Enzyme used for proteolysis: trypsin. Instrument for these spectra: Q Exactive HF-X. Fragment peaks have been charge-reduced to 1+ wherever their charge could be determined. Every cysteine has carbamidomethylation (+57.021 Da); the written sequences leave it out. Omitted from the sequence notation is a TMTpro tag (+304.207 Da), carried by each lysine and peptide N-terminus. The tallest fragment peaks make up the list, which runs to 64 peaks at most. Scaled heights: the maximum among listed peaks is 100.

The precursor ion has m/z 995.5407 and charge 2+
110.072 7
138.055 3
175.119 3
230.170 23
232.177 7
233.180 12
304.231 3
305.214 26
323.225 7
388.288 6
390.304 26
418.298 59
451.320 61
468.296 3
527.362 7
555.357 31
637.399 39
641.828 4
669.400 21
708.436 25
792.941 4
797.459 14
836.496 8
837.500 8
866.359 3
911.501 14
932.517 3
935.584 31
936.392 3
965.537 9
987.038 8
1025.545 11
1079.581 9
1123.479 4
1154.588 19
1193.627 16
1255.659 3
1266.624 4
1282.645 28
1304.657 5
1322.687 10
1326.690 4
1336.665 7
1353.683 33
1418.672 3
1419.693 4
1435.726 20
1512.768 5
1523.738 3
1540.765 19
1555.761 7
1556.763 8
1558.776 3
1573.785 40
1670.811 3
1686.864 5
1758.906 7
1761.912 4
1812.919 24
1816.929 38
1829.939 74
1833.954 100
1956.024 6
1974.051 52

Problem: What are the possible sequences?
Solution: {"IHNQNNEQAWK": "99%"}

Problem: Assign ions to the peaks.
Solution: 451.32 is y1, 637.40 is y2, 708.44 is y3, 836.50 is y4, 965.54 is y5, 1079.58 is y6, 1193.63 is y7, 1435.73 is y9, 418.30 is b1, 555.36 is b2, 669.40 is b3, 797.46 is b4, 911.50 is b5, 1025.55 is b6, 1154.59 is b7, 1282.65 is b8, 641.83 is b8 2+, 1353.68 is b9, 1304.66 is y8-NH3, 1555.76 is y10-NH3, 1336.67 is b9-NH3, 390.30 is a1, 527.36 is a2, 110.07 is imm(H), 305.21 is intact tag, 837.50 is y4 isotope, 1556.76 is y10-NH3 isotope

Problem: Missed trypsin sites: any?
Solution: Zero missed sites.

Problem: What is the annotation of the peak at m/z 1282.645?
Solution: Identity of m/z 1282.645: b8 - the first 8 residues (IHNQNNEQ), charge 1+.

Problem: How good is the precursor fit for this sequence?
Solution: Calculation gives m/z 995.5412, hence an error of -0.5 ppm.

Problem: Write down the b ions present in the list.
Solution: b1, b2, b3, b4, b5, b6, b7, b8 and b9.